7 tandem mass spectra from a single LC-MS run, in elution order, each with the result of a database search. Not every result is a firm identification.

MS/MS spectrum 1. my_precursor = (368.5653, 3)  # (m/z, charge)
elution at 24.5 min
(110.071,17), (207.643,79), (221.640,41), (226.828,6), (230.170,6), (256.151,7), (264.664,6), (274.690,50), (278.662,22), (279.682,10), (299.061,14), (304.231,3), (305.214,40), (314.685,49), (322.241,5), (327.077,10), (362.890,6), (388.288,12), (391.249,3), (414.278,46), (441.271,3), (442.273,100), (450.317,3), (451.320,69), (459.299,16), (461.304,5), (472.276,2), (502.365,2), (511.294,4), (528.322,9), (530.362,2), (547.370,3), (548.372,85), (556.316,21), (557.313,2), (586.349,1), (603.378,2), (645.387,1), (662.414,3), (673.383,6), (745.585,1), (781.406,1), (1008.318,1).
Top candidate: (+42.01)-MIIGVPK(+304.21) (confidence 80%); or another sequence or form (confidence 20%)
Ion assignments:
(110.071,17) (unknown), (207.643,79) (unknown), (221.640,41) (unknown), (226.828,6) (unknown), (230.170,6) (unknown), (256.151,7) (unknown), (264.664,6) (unknown), (274.690,50) (y2++), (278.662,22) (unknown), (279.682,10) (unknown), (299.061,14) (unknown), (304.231,3) (unknown), (305.214,40) (tag ion), (314.685,49) (unknown), (322.241,5) (unknown), (327.077,10) (unknown), (362.890,6) (prec-NH3+++), (388.288,12) (unknown), (391.249,3) (unknown), (414.278,46) (unknown), (441.271,3) (unknown), (442.273,100) (unknown), (450.317,3) (unknown), (451.320,69) (y1+), (459.299,16) (unknown), (461.304,5) (unknown), (472.276,2) (unknown), (502.365,2) (unknown), (511.294,4) (unknown), (528.322,9) (a5+), (530.362,2) (y2-H2O+), (547.370,3) (unknown), (548.372,85) (y2+), (556.316,21) (b5+), (557.313,2) (unknown), (586.349,1) (unknown), (603.378,2) (unknown), (645.387,1) (unknown), (662.414,3) (unknown), (673.383,6) (unknown), (745.585,1) (unknown), (781.406,1) (unknown), (1008.318,1) (unknown).

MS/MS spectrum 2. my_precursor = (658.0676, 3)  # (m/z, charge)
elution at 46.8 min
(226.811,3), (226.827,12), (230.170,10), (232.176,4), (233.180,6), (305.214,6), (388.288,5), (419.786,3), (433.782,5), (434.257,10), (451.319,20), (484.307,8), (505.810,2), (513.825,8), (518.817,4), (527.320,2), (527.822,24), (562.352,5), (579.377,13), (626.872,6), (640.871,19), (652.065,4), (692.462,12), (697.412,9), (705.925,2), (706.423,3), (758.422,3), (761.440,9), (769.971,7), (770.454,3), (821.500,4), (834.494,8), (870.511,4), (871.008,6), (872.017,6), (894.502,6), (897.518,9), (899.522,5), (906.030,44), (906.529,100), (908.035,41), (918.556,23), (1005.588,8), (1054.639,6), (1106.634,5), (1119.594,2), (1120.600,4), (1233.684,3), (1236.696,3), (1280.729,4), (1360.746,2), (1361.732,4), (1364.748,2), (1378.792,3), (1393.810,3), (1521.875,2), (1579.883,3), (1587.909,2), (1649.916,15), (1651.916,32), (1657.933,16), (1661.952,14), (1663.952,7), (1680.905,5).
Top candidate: (+304.21)-EK(+304.21)TSPELQK(+304.21) (confidence 99%)
Ion assignments:
(226.811,3) (unknown), (226.827,12) (unknown), (230.170,10) (unknown), (232.176,4) (unknown), (233.180,6) (unknown), (305.214,6) (tag ion), (388.288,5) (unknown), (419.786,3) (unknown), (433.782,5) (b2++), (434.257,10) (b1+), (451.319,20) (y1+), (484.307,8) (b3++), (505.810,2) (unknown), (513.825,8) (unknown), (518.817,4) (b4-H2O++), (527.320,2) (unknown), (527.822,24) (b4++), (562.352,5) (y2-NH3+), (579.377,13) (y2+), (626.872,6) (unknown), (640.871,19) (b6++), (652.065,4) (prec-H2O+++), (692.462,12) (y3+), (697.412,9) (b7++), (705.925,2) (unknown), (706.423,3) (unknown), (758.422,3) (unknown), (761.440,9) (b8++), (769.971,7) (y8++), (770.454,3) (unknown), (821.500,4) (y4+), (834.494,8) (unknown), (870.511,4) (unknown), (871.008,6) (unknown), (872.017,6) (unknown), (894.502,6) (unknown), (897.518,9) (unknown), (899.522,5) (unknown), (906.030,44) (unknown), (906.529,100) (unknown), (908.035,41) (unknown), (918.556,23) (y5+), (1005.588,8) (y6+), (1054.639,6) (b4+), (1106.634,5) (y7+), (1119.594,2) (unknown), (1120.600,4) (unknown), (1233.684,3) (unknown), (1236.696,3) (unknown), (1280.729,4) (b6+), (1360.746,2) (unknown), (1361.732,4) (unknown), (1364.748,2) (unknown), (1378.792,3) (unknown), (1393.810,3) (b7+), (1521.875,2) (b8+), (1579.883,3) (unknown), (1587.909,2) (unknown), (1649.916,15) (unknown), (1651.916,32) (unknown), (1657.933,16) (unknown), (1661.952,14) (unknown), (1663.952,7) (unknown), (1680.905,5) (unknown).

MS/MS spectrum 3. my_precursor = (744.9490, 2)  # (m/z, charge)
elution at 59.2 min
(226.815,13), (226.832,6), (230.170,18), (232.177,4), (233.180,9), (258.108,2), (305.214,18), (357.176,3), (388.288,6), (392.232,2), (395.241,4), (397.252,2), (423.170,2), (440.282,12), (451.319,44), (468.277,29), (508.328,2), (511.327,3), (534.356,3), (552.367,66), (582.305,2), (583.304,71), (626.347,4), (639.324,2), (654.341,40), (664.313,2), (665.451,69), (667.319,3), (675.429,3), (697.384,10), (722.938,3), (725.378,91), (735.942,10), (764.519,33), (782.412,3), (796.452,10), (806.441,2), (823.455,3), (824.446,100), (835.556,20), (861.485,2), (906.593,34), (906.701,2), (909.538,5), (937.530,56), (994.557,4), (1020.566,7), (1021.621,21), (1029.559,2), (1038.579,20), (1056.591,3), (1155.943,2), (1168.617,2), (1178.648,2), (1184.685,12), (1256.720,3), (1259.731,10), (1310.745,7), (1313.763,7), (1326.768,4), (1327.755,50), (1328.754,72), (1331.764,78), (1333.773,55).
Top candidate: (+304.21)-YDAAVITK(+304.21) (confidence 99%)
Ion assignments:
(226.815,13) (unknown), (226.832,6) (unknown), (230.170,18) (unknown), (232.177,4) (unknown), (233.180,9) (unknown), (258.108,2) (internal DAA), (305.214,18) (tag ion), (357.176,3) (internal DAAV), (388.288,6) (unknown), (392.232,2) (unknown), (395.241,4) (unknown), (397.252,2) (unknown), (423.170,2) (unknown), (440.282,12) (a1+), (451.319,44) (y1+), (468.277,29) (b1+), (508.328,2) (unknown), (511.327,3) (unknown), (534.356,3) (y2-H2O+), (552.367,66) (y2+), (582.305,2) (unknown), (583.304,71) (b2+), (626.347,4) (a3+), (639.324,2) (unknown), (654.341,40) (b3+), (664.313,2) (unknown), (665.451,69) (y3+), (667.319,3) (unknown), (675.429,3) (unknown), (697.384,10) (a4+), (722.938,3) (unknown), (725.378,91) (b4+), (735.942,10) (prec-H2O++), (764.519,33) (y4+), (782.412,3) (unknown), (796.452,10) (a5+), (806.441,2) (b5-H2O+), (823.455,3) (unknown), (824.446,100) (b5+), (835.556,20) (y5+), (861.485,2) (unknown), (906.593,34) (y6+), (906.701,2) (unknown), (909.538,5) (a6+), (937.530,56) (b6+), (994.557,4) (unknown), (1020.566,7) (b7-H2O+), (1021.621,21) (y7+), (1029.559,2) (unknown), (1038.579,20) (b7+), (1056.591,3) (unknown), (1155.943,2) (unknown), (1168.617,2) (unknown), (1178.648,2) (unknown), (1184.685,12) (unknown), (1256.720,3) (unknown), (1259.731,10) (unknown), (1310.745,7) (unknown), (1313.763,7) (unknown), (1326.768,4) (unknown), (1327.755,50) (unknown), (1328.754,72) (unknown), (1331.764,78) (unknown), (1333.773,55) (unknown).

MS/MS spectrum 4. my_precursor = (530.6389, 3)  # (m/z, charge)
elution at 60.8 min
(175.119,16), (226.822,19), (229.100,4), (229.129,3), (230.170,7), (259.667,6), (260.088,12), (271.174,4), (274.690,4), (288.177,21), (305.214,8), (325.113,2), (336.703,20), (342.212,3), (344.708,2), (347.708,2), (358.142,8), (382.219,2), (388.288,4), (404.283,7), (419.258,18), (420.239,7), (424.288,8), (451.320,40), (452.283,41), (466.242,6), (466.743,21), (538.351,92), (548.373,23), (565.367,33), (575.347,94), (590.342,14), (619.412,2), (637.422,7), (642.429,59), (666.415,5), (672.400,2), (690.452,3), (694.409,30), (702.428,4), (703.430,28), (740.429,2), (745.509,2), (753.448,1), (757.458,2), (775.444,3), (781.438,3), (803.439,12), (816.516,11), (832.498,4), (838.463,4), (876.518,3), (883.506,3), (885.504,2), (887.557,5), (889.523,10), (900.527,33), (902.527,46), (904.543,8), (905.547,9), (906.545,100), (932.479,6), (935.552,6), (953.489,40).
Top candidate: (+304.21)-FIESGDVSK(+304.21) (confidence 99%)
Ion assignments:
(175.119,16) (unknown), (226.822,19) (unknown), (229.100,4) (unknown), (229.129,3) (unknown), (230.170,7) (unknown), (259.667,6) (unknown), (260.088,12) (internal SGD), (271.174,4) (unknown), (274.690,4) (unknown), (288.177,21) (unknown), (305.214,8) (tag ion), (325.113,2) (unknown), (336.703,20) (unknown), (342.212,3) (unknown), (344.708,2) (unknown), (347.708,2) (unknown), (358.142,8) (unknown), (382.219,2) (unknown), (388.288,4) (unknown), (404.283,7) (unknown), (419.258,18) (unknown), (420.239,7) (unknown), (424.288,8) (a1+), (451.320,40) (y1+), (452.283,41) (b1+), (466.242,6) (unknown), (466.743,21) (unknown), (538.351,92) (y2+), (548.373,23) (unknown), (565.367,33) (b2+), (575.347,94) (unknown), (590.342,14) (unknown), (619.412,2) (y3-H2O+), (637.422,7) (y3+), (642.429,59) (unknown), (666.415,5) (a3+), (672.400,2) (unknown), (690.452,3) (unknown), (694.409,30) (b3+), (702.428,4) (unknown), (703.430,28) (unknown), (740.429,2) (unknown), (745.509,2) (unknown), (753.448,1) (a4+), (757.458,2) (unknown), (775.444,3) (unknown), (781.438,3) (b4+), (803.439,12) (unknown), (816.516,11) (unknown), (832.498,4) (unknown), (838.463,4) (b5+), (876.518,3) (unknown), (883.506,3) (unknown), (885.504,2) (unknown), (887.557,5) (unknown), (889.523,10) (unknown), (900.527,33) (unknown), (902.527,46) (unknown), (904.543,8) (unknown), (905.547,9) (unknown), (906.545,100) (unknown), (932.479,6) (unknown), (935.552,6) (unknown), (953.489,40) (b6+).

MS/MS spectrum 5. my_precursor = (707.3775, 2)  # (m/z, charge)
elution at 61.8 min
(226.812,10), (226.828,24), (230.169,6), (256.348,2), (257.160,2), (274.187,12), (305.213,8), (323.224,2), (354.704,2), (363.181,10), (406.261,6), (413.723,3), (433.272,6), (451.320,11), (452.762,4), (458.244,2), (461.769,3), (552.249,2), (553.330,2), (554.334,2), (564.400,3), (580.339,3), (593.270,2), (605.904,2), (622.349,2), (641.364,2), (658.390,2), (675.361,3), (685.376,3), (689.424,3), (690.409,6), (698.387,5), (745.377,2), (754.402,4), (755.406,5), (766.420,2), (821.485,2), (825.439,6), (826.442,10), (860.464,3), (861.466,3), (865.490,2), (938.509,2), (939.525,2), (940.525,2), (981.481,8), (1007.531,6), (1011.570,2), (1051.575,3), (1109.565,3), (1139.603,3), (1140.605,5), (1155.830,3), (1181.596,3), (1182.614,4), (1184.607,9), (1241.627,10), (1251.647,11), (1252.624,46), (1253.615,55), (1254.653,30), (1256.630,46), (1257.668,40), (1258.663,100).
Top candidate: (+304.21)-QFQLTEMGR (confidence 90%)
Ion assignments:
(226.812,10) (unknown), (226.828,24) (unknown), (230.169,6) (unknown), (256.348,2) (unknown), (257.160,2) (unknown), (274.187,12) (unknown), (305.213,8) (tag ion), (323.224,2) (unknown), (354.704,2) (unknown), (363.181,10) (y3+), (406.261,6) (unknown), (413.723,3) (unknown), (433.272,6) (b1+), (451.320,11) (unknown), (452.762,4) (unknown), (458.244,2) (unknown), (461.769,3) (unknown), (552.249,2) (unknown), (553.330,2) (unknown), (554.334,2) (unknown), (564.400,3) (unknown), (580.339,3) (b2+), (593.270,2) (y5+), (605.904,2) (unknown), (622.349,2) (unknown), (641.364,2) (unknown), (658.390,2) (unknown), (675.361,3) (unknown), (685.376,3) (unknown), (689.424,3) (unknown), (690.409,6) (unknown), (698.387,5) (unknown), (745.377,2) (unknown), (754.402,4) (unknown), (755.406,5) (unknown), (766.420,2) (unknown), (821.485,2) (b4+), (825.439,6) (unknown), (826.442,10) (unknown), (860.464,3) (unknown), (861.466,3) (unknown), (865.490,2) (unknown), (938.509,2) (unknown), (939.525,2) (unknown), (940.525,2) (unknown), (981.481,8) (y8+), (1007.531,6) (unknown), (1011.570,2) (unknown), (1051.575,3) (b6+), (1109.565,3) (unknown), (1139.603,3) (unknown), (1140.605,5) (unknown), (1155.830,3) (unknown), (1181.596,3) (unknown), (1182.614,4) (b7+), (1184.607,9) (unknown), (1241.627,10) (unknown), (1251.647,11) (unknown), (1252.624,46) (unknown), (1253.615,55) (unknown), (1254.653,30) (unknown), (1256.630,46) (unknown), (1257.668,40) (unknown), (1258.663,100) (unknown).

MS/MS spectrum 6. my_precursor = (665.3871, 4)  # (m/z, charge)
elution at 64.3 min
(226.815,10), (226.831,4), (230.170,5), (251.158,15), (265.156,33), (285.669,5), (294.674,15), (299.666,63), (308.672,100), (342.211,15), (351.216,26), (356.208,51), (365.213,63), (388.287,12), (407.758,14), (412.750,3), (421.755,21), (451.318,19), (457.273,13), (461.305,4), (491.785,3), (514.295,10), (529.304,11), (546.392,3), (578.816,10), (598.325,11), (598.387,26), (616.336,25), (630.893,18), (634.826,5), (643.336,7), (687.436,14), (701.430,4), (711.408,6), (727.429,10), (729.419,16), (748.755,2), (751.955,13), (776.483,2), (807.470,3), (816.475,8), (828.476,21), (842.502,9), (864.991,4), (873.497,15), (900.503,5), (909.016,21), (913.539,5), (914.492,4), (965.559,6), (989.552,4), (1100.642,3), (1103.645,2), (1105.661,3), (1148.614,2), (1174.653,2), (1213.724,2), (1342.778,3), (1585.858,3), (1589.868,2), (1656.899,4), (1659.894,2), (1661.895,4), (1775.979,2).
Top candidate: (+304.21)-SHSLIANEELK(+304.21)TEFK(+304.21) (confidence 99%)
Ion assignments:
(226.815,10) (unknown), (226.831,4) (unknown), (230.170,5) (unknown), (251.158,15) (unknown), (265.156,33) (b2++), (285.669,5) (unknown), (294.674,15) (unknown), (299.666,63) (b3-H2O++), (308.672,100) (b3++), (342.211,15) (unknown), (351.216,26) (unknown), (356.208,51) (b4-H2O++), (365.213,63) (b4++), (388.287,12) (unknown), (407.758,14) (unknown), (412.750,3) (b5-H2O++), (421.755,21) (b5++), (451.318,19) (y1+), (457.273,13) (b6++), (461.305,4) (unknown), (491.785,3) (unknown), (514.295,10) (b7++), (529.304,11) (b2+), (546.392,3) (internal LK(+304.21)), (578.816,10) (b8++), (598.325,11) (b3-H2O+), (598.387,26) (y2+), (616.336,25) (b3+), (630.893,18) (y5++), (634.826,5) (b9-NH3++), (643.336,7) (b9++), (687.436,14) (y6++), (701.430,4) (a4+), (711.408,6) (b4-H2O+), (727.429,10) (y3+), (729.419,16) (b4+), (748.755,2) (unknown), (751.955,13) (y7++), (776.483,2) (internal ELK(+304.21)T), (807.470,3) (y8-H2O++), (816.475,8) (y8++), (828.476,21) (y4+), (842.502,9) (b5+), (864.991,4) (y9-NH3++), (873.497,15) (y9++), (900.503,5) (y10-NH3++), (909.016,21) (y10++), (913.539,5) (b6+), (914.492,4) (unknown), (965.559,6) (y11++), (989.552,4) (unknown), (1100.642,3) (unknown), (1103.645,2) (unknown), (1105.661,3) (unknown), (1148.614,2) (unknown), (1174.653,2) (unknown), (1213.724,2) (unknown), (1342.778,3) (unknown), (1585.858,3) (unknown), (1589.868,2) (unknown), (1656.899,4) (unknown), (1659.894,2) (unknown), (1661.895,4) (unknown), (1775.979,2) (unknown).

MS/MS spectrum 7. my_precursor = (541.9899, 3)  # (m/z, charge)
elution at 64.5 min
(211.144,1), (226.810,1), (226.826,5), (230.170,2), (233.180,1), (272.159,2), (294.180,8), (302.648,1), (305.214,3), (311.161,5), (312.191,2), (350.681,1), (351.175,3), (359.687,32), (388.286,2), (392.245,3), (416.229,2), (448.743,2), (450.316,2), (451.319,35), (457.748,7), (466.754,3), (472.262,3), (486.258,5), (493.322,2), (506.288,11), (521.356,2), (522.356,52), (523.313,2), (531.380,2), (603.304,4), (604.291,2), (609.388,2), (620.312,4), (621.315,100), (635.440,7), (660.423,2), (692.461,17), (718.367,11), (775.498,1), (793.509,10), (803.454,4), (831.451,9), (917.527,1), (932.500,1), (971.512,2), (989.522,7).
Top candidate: (+304.21)-SNDPLTGLAK(+304.21) (confidence 99%)
Ion assignments:
(211.144,1) (internal PL), (226.810,1) (unknown), (226.826,5) (unknown), (230.170,2) (unknown), (233.180,1) (unknown), (272.159,2) (internal LTG), (294.180,8) (internal PLT-H2O), (302.648,1) (unknown), (305.214,3) (tag ion), (311.161,5) (unknown), (312.191,2) (internal PLT), (350.681,1) (unknown), (351.175,3) (unknown), (359.687,32) (unknown), (388.286,2) (unknown), (392.245,3) (b1+), (416.229,2) (unknown), (448.743,2) (unknown), (450.316,2) (unknown), (451.319,35) (y1+), (457.748,7) (unknown), (466.754,3) (unknown), (472.262,3) (unknown), (486.258,5) (unknown), (493.322,2) (y7-H2O++), (506.288,11) (b2+), (521.356,2) (unknown), (522.356,52) (y2+), (523.313,2) (unknown), (531.380,2) (unknown), (603.304,4) (b3-H2O+), (604.291,2) (b3-NH3+), (609.388,2) (unknown), (620.312,4) (unknown), (621.315,100) (b3+), (635.440,7) (y3+), (660.423,2) (unknown), (692.461,17) (y4+), (718.367,11) (b4+), (775.498,1) (y5-H2O+), (793.509,10) (y5+), (803.454,4) (a5+), (831.451,9) (b5+), (917.527,1) (unknown), (932.500,1) (b6+), (971.512,2) (b7-H2O+), (989.522,7) (b7+).

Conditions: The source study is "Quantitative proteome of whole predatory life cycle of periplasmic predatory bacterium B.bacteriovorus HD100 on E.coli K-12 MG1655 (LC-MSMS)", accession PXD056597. Material from Bdellovibrio bacteriovorus HD100 was analysed. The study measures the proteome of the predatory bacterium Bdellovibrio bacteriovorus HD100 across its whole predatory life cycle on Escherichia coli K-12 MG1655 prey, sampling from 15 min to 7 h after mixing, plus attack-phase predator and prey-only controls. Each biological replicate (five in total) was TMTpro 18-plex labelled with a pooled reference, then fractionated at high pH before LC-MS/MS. Sample details: strain: HD100 and K-12 MG1655; material: cell pellet; genotype: wild type; medium: Ca/HEPES buffer. Protease for the digest: trypsin. The instrument in this experiment was Orbitrap Fusion Lumos.